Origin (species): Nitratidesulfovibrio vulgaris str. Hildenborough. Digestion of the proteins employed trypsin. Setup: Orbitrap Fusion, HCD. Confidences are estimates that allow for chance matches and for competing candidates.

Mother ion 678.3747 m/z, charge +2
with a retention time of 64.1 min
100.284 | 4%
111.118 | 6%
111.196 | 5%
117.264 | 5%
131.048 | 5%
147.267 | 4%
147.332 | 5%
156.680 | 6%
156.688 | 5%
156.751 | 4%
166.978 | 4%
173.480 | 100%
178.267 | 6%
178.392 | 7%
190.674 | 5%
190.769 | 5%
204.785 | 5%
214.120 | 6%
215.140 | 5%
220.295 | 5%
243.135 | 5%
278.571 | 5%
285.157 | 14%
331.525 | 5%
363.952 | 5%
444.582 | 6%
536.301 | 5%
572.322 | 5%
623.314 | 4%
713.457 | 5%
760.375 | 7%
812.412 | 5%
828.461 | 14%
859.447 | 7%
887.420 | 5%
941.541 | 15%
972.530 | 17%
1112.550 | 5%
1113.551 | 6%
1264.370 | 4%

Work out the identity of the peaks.
| m/z | ion |
|---|---|
| 972.530 | y8 |
| 285.157 | b3 |
| 859.447 | y7 |
| 760.375 | y6 |
| 214.120 | b2 |
| 536.301 | y9++ |
| 623.314 | y5 |

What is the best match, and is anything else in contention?
VNAVIVHDAVYR (0.99)